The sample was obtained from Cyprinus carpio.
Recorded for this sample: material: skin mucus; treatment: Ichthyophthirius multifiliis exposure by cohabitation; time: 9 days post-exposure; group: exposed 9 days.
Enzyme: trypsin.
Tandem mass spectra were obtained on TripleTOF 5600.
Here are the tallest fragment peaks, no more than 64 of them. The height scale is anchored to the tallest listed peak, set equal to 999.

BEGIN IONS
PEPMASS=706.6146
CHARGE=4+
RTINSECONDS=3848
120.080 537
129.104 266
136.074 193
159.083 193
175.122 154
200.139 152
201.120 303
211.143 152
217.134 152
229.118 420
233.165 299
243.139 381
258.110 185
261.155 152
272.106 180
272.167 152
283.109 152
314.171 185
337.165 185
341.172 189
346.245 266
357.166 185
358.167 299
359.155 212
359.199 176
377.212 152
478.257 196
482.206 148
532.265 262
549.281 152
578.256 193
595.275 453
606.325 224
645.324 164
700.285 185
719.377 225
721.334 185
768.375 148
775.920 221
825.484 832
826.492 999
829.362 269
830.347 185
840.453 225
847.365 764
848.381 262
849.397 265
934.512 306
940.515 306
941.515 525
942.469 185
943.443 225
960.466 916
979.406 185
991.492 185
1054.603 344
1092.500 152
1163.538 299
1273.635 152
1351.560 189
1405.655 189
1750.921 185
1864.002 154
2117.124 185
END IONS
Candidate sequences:
  IGGTNPC[+57.0215]FIIAEIGQNHQGDIEIAKK, 0.90
Monoisotopic mass: 2822.4385 Da | Explained intensity: 30% | Bonds covered: 7 of 25 | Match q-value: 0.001 | Precursor neutral mass: 2822.429 Da
Fragment ions: 960.466 [b9]; 847.365 [b8]; 120.080 [imm(F)]; 829.362 [b8-H2O]; 129.104 [y1-H2O]; 346.245 [y3]; 719.377 [y13^2+]; 840.453 [y15^2+]; 943.443 [b9-NH3]; 775.920 [y14^2+]; 1750.921 [y16]; 314.171 [internal-IAE]; 830.347 [b8-NH3]; 942.469 [b9-H2O]; 1864.002 [y17]; 200.139 [a3]; 1273.635 [b12]